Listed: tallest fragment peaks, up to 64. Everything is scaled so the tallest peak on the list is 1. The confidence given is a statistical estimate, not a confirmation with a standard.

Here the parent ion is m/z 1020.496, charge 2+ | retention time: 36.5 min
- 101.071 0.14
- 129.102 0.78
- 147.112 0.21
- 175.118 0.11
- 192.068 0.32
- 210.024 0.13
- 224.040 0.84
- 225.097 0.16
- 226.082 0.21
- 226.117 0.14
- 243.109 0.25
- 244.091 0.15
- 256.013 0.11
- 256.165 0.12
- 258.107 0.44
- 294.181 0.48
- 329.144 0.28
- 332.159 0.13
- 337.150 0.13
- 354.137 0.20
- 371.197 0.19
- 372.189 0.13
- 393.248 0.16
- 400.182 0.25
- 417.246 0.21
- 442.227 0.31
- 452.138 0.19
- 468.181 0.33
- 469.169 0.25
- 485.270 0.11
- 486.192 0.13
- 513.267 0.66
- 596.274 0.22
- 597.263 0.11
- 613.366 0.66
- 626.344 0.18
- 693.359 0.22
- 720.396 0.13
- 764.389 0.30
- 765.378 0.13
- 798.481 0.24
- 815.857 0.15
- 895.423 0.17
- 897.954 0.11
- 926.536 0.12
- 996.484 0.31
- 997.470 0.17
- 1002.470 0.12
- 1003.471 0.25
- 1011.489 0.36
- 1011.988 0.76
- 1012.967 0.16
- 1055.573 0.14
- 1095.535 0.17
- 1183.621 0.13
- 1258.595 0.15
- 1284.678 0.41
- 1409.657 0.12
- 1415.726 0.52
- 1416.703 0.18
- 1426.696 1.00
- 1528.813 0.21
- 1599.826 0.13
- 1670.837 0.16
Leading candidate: QNQDKPAYVTMAGNEVFK
Chance of being right: 0.99
Formula: C89H138N24O29S
Theoretical neutral mass: 2038.9782 Da
Share of listed intensity explained: 48%
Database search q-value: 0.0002
Neutral mass: 2038.977 Da
Residues whose order the peaks leave open: Q1-N2, Q3-D4, P6-A7, G13-E15
Peak identities: 101.071 is a1; 129.102 is y1-H2O; 147.112 is y1; 225.097 is b2-H2O; 226.082 is b2-NH3; 243.109 is b2; 294.181 is y2; 332.159 is internal PAY; 354.137 is b3-NH3; 372.189 is internal QDK; 393.248 is y3; 400.182 is internal GNEV; 468.181 is b4-H2O; 469.169 is b4-NH3; 486.192 is b4; 596.274 is b5-H2O; 597.263 is b5-NH3; 693.359 is y6; 764.389 is y7; 815.857 is b15-NH3²⁺; 895.423 is y8; 996.484 is y9; 1011.489 is precursor-H2O²⁺; 1011.988 is precursor-NH3²⁺; 1095.535 is y10; 1258.595 is y11; 1409.657 is y13-NH3; 1426.696 is y13
Looks chimeric with: ADAIAAIMTQEQGKPVAQAK, charge 2, m/z 1021.04; its peaks: 258.107 is b3; 417.246 is y4; 442.227 is b5; 513.267 is b6; 613.366 is y6; 626.344 is b7; 798.481 is y8; 926.536 is y9; 1055.573 is y10; 1284.678 is y12; 1415.726 is y13; 1528.813 is y14

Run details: Protein digestion was performed with trypsin. The mass spectrometer was Q Exactive HF.